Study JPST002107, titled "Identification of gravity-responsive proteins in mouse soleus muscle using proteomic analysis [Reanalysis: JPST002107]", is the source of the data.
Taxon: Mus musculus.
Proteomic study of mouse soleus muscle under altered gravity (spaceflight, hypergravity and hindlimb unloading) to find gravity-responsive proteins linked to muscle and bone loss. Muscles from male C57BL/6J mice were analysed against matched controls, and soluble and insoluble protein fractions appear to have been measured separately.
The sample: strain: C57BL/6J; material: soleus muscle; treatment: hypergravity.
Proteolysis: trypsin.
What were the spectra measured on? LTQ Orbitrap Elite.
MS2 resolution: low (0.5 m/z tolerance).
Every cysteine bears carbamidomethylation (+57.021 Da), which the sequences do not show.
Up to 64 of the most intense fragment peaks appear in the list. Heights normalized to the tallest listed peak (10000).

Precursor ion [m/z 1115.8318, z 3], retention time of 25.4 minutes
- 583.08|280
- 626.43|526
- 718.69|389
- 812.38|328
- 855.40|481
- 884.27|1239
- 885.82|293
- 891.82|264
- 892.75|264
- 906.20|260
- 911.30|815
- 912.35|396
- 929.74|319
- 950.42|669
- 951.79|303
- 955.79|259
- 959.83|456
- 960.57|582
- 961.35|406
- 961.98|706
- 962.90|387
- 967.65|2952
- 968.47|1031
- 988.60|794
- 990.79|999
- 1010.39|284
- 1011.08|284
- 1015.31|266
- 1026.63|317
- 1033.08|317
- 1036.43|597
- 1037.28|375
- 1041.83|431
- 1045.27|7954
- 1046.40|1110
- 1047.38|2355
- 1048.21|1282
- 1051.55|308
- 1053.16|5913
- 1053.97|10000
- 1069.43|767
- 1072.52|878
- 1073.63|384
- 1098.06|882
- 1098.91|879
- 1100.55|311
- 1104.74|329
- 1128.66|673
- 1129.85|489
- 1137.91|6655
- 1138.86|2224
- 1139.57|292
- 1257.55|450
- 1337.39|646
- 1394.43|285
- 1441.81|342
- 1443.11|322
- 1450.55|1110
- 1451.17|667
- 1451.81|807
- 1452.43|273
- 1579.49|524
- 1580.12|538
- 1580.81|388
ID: GMP(+15.99)GSP(+15.99)GGP(+15.99)GNDGKP(+15.99)GPP(+15.99)GSQGESGRPGP(+15.99)P(+15.99)GPSGPR [speculative]
Measured neutral mass: 3344.474 Da
Explained peaks: y19(2+) (911.30), y10 (950.42), y31(3+) (967.65), y21(2+) (988.60), y32-18(3+) or y32-17(3+) (990.79), y22(2+) (1045.27), y34-18(3+) (1047.38), y34(3+) (1053.16), b12 (1072.52), b12 isotope (1073.63), y24(2+) (1137.91), b14 (1257.55), y28(2+) (1337.39), y30(2+) (1394.43), y31(2+) (1450.55), y34(2+) (1579.49)